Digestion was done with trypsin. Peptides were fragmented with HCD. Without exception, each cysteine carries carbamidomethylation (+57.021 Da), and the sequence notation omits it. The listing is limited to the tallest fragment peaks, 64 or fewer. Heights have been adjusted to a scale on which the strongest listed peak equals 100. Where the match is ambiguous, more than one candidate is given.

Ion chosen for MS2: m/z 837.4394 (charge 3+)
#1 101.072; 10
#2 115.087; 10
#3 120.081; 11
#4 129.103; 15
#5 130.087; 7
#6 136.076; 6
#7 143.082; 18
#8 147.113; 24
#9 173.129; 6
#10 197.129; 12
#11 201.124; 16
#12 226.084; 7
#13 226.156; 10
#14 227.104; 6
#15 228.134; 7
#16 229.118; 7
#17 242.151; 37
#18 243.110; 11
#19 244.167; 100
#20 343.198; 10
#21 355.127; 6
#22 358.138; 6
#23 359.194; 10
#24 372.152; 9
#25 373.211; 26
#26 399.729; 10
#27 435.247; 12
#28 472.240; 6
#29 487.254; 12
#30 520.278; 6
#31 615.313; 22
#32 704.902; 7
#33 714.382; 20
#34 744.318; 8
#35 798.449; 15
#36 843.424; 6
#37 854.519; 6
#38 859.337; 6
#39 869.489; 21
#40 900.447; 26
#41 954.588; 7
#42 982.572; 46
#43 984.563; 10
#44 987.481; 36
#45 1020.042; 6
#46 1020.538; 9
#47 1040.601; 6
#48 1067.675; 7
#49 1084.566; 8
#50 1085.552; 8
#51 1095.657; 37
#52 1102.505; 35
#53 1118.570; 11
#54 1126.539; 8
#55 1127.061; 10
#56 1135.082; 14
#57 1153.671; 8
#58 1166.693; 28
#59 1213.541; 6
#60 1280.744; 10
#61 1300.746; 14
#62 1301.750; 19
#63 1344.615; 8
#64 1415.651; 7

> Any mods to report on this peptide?
None.

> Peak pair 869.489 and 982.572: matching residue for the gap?
Between the peaks lies a gap of 113.083, matching leucine or isoleucine (L/I), for which the residue mass is 113.084.

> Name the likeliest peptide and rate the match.
AAVTEAVRALLANQDSGEVQQDPK
Posterior probability: 99%
Could also be: none in contention

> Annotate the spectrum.
| m/z | ion |
|---|---|
| 244.17 | y(2) |
| 982.57 | b(10) |
| 1095.66 | b(11) |
| 242.15 | b(3) |
| 987.48 | y(9) |
| 1102.51 | y(10) |
| 1166.69 | b(12) |
| 900.45 | y(8) |
| 147.11 | y(1) |
| 615.31 | y(5) |
| 869.49 | b(9) |
| 714.38 | y(6) |
| 143.08 | b(2) |
| 201.12 | int(VT) |
| 129.10 | y(1)-H2O |
| 798.45 | b(8) |
| 1135.08 | y(21)^2 |
| 435.25 | b(9)^2 |
| 487.25 | y(4) |
| 243.11 | int(NQ) |
| 115.09 | a(2) |
| 101.07 | imm(Q) |
| 343.20 | b(4) |
| 1280.74 | b(13) |
| 226.16 | y(2)-H2O |
| 359.19 | y(3) |
| 399.73 | b(8)^2 |
| 372.15 | int(QQD) |
| 1020.54 | y(19)^2 isotope |
| 1344.62 | y(12) |
| 1084.57 | y(20)^2 |
| 130.09 | y(1)-NH3 |
| 1415.65 | y(13) |
| 704.90 | b(14)^2 |
| 229.12 | int(EV) |
| 228.13 | int(VQ) |
| 843.42 | y(7) |
| 1213.54 | y(11)-NH3 |
| 173.13 | int(VT-CO) |
| 1020.04 | y(19)^2 |
| 472.24 | b(5) |
| 358.14 | int(NQD) |

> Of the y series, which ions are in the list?
y1, y2, y3, y4, y5, y6, y7, y8, y9, y10, y12, y13, y19, y20 and y21.